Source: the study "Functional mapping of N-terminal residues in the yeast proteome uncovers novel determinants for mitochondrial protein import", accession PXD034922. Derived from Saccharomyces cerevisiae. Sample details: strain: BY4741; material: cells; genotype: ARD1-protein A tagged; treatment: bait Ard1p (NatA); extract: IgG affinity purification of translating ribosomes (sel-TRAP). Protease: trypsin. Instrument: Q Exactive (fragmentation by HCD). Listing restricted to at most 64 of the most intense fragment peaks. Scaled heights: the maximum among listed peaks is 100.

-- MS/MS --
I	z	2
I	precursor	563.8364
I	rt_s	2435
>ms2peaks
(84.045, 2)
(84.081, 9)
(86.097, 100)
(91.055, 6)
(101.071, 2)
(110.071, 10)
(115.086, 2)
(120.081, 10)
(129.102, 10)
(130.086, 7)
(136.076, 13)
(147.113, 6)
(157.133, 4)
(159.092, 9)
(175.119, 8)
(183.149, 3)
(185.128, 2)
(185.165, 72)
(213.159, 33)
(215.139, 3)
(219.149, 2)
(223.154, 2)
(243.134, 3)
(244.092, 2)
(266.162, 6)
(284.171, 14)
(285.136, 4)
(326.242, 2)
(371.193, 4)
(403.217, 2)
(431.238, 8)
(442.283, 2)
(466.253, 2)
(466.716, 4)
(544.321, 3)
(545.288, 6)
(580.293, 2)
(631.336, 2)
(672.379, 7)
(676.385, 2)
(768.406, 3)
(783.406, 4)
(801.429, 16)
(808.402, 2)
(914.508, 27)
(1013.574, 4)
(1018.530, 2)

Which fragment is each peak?
147.113 → y1
284.171 → y2
431.238 → y3
544.321 → y4
672.379 → y5
801.429 → y6
914.508 → y7
1013.574 → y8
213.159 → b2
326.242 → b3
129.102 → y1-18
130.086 → y1-17
266.162 → y2-18
783.406 → y6-18
185.165 → a2
215.139 → internal IE-28
243.134 → internal IE
285.136 → internal FH
371.193 → internal IEQ
84.045 → imm. E-18
84.081 → imm. K-17
86.097 → imm. L/I
101.071 → imm. Q
110.071 → imm. H
120.081 → imm. F

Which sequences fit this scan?
IVIEQIFHK (very high, 99%)

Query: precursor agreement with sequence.
The calculated m/z is 563.8346, so the error is +3.2 ppm.